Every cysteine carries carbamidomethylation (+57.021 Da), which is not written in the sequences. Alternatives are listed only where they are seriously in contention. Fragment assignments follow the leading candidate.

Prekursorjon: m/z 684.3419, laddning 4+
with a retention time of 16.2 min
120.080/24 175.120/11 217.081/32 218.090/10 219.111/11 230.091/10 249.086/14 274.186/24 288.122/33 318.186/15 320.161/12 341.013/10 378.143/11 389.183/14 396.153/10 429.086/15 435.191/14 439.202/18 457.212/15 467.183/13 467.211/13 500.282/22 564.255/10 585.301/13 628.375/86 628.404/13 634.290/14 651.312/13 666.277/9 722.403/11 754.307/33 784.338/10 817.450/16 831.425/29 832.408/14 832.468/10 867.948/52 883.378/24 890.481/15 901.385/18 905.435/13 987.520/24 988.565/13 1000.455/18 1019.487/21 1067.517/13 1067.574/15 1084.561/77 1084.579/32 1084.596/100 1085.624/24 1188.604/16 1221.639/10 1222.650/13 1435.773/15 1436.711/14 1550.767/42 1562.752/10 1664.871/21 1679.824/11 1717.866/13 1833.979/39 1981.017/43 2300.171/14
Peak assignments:
- y(1)+, 175.12
- y(2)+, 274.19
- y(4)+, 500.28
- y(5)+, 628.38
- y(7)+, 890.48
- y(8)+, 987.52
- y(9)+, 1084.58
- y(10)+, 1221.64
- y(12)+, 1436.71
- y(13)+, 1550.77
- y(15)++, 867.95
- y(16)+, 1833.98
- y(17)+, 1981.02
- y(20)+, 2300.17
- b(2)+, 217.08
- b(3)+, 288.12
- b(4)+, 435.19
- b(7)+, 754.31
- b(8)+, 901.39
- b(9)+, 1000.46
- y(15)-NH3+, 1717.87
- b(8)-H2O+, 883.38
- int AF, 219.11
- int TAF, 320.16
- int PPFDK, 585.30
- F immonium, 120.08
- y(10)+ isotope, 1222.65
Call: TDAFM(+15.99)TAFVAINSQHPPFDKPEVR
Probability: 0.99
Modifications: oxidation on M5
Elemental formula: C123H184N32O37S
Theoretical neutral mass: 2733.3221 Da
Mass error: +6.0 ppm
Intensity explained: 51%
Cleavages seen: 16 of 23
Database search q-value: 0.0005
Order not fixed by the main ion series: T1-D2, M5-A7, A10-I11, S13-Q14, F18-D19, P21-E22

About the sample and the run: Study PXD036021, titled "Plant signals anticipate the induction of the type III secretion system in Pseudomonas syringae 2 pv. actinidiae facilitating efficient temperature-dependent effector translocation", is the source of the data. The biological source of the sample is Pseudomonas syringae. The sample: material: culture supernatant (secretome); medium: hrp-inducing minimal medium (HIM). Proteins were subjected to digestion with trypsin. Acquisition instrument: TripleTOF 5600.